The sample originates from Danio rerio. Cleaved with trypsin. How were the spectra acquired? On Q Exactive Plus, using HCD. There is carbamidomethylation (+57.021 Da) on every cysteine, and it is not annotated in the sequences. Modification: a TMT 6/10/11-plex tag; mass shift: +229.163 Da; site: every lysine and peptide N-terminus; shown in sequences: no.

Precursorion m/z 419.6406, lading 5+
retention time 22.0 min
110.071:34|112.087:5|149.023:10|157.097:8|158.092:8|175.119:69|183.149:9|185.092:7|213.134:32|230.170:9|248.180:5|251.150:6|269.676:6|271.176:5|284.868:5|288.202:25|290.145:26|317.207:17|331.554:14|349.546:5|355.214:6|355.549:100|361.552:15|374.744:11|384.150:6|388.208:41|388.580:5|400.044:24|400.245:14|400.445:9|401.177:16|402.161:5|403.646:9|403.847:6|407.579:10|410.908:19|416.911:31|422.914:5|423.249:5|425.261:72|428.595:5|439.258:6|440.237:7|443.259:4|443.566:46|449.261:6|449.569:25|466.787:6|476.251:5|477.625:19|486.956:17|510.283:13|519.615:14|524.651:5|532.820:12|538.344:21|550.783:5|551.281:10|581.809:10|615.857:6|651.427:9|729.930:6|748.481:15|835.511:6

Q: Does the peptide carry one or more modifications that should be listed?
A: Yes. On the peptide: phosphorylation on S4.

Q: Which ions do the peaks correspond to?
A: {"110.071": "H immonium", "112.087": "R-NH3 immonium", "157.097": "PS-CO internal", "158.092": "y1-NH3", "175.119": "y1", "185.092": "PS internal", "213.134": "y3(2+)", "230.170": "tag ion", "251.150": "IH internal", "269.676": "y4(2+)", "271.176": "y2-NH3", "288.202": "y2", "374.744": "y6(2+)", "388.208": "b5(3+)", "400.044": "p-H3PO4(5+)", "400.245": "p-H3PO4(5+) 13C", "400.445": "p-H3PO4(5+) 13C2", "425.261": "y3", "449.569": "b7(3+)", "466.787": "y8(2+)", "519.615": "b9(3+)", "532.820": "b5-H3PO4(2+)", "538.344": "y4", "581.809": "b5(2+)", "651.427": "y5", "729.930": "b9-H3PO4(2+)", "748.481": "y6", "835.511": "y7"}

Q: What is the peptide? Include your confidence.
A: HRKS(+79.97)DPSPLIHLR [0.99]

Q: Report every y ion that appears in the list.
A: y1, y2, y3, y4, y5, y6, y7 and y8.

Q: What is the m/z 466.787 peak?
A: The peak at m/z 466.787 comes from y8(2+), that is, the last 8 residues (PSPLIHLR), charge 2+.

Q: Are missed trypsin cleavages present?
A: Missed cleavages: 2; C-terminal to R2 and K3.

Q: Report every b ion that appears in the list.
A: b5, b7 and b9.